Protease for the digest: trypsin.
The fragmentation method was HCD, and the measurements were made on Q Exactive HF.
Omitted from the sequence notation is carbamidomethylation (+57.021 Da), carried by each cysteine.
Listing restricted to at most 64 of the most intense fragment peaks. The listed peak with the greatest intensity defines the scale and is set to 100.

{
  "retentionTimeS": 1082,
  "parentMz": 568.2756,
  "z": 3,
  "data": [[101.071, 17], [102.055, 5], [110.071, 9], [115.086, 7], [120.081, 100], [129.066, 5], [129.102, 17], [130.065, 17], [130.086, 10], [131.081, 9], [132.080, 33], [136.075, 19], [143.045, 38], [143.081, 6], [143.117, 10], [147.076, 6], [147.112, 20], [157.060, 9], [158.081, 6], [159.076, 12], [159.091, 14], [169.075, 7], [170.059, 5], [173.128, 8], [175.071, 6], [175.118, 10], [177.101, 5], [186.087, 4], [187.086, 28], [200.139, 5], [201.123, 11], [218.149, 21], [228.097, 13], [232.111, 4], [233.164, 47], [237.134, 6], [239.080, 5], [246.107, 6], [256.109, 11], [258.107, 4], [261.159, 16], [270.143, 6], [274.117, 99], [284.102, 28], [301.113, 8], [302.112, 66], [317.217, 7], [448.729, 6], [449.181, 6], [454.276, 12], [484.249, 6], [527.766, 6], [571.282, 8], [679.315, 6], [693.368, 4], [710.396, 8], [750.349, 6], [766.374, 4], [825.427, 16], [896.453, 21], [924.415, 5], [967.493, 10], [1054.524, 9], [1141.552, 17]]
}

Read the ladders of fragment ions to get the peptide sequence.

The precursor, m/z 568.2756 with charge state 3+, has neutral mass 1701.805 Da.

y ions in order from the C-terminus, measured from water plus a proton (19.018):
y1 147.112: +128.094 = K
y2 218.149: +71.037 = A
y3 317.217: +99.068 = V
y4 454.276: +137.059 = H
y6 710.396: +256.120 = a mass that would fit Q + Q
y8 896.453: +186.057 = a mass that would fit A + D, or E + G
y9 967.493: +71.040 = A
y10 1054.524: +87.031 = S
y11 1141.552: +87.028 = S
Beyond the last y ion, up to the whole peptide (MH+): 561.26 = a gap, left open

The b series is read from the N-terminus and starts from a proton (1.007):
b2 302.112: +301.105 = a mass that would fit D + W
b3 449.181: +147.069 = F

Across the two ladders, b 449.181 to the complement of y 1141.552: 113.09 = L/I

What the steps support is [301.105 Da]FLSSA[186.057 Da][256.120 Da]HVAK; they leave the rest open. L is written for L/I.

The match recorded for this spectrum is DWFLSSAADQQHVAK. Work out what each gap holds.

Gap 301.105 -> DW (301.106)
Gap 186.057 -> AD (186.064)
Gap 256.120 -> QQ (256.117)
Its calculated mass is 1701.811 Da, and the precursor gives 1701.805.

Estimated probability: 0.99
Explained peaks: {"101.071": "immonium Q", "110.071": "immonium H", "115.086": "int AA-CO", "120.081": "immonium F", "129.102": "y1-H2O", "130.086": "y1-NH3", "131.081": "int SA-CO", "143.081": "int AA", "147.076": "int SS-CO", "147.112": "y1", "157.060": "int SS-H2O", "159.076": "int SA", "159.091": "immonium W", "175.071": "int SS", "200.139": "y2-H2O", "201.123": "y2-NH3", "218.149": "y2", "228.097": "int SSA-H2O", "233.164": "int FL-CO", "237.134": "int HV", "246.107": "int SSA", "258.107": "int AAD", "261.159": "int FL", "274.117": "a2", "284.102": "b2-H2O", "302.112": "b2", "317.217": "y3", "448.729": "y8 2+", "449.181": "b3", "454.276": "y4", "484.249": "y9 2+", "527.766": "y10 2+", "571.282": "y11 2+", "693.368": "y6-NH3", "710.396": "y6", "896.453": "y8", "967.493": "y9", "1054.524": "y10", "1141.552": "y11"}